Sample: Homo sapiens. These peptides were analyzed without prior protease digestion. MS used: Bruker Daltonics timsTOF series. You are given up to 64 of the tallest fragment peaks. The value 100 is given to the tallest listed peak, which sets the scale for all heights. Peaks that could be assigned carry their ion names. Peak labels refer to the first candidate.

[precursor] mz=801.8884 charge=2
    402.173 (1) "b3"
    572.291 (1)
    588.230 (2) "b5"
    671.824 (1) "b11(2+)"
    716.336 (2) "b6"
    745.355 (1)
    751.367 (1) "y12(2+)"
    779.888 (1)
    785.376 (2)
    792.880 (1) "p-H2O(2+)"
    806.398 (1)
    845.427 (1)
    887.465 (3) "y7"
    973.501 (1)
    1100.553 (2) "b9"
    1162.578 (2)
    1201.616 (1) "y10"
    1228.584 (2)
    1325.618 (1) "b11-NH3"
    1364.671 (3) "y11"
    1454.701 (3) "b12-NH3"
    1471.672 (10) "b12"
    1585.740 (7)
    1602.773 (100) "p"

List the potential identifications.
THYDAKKQQNQEL (secure)

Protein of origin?
Nuclear mitotic apparatus protein 1 (NUMA1, Q14980), residues 1619 to 1631.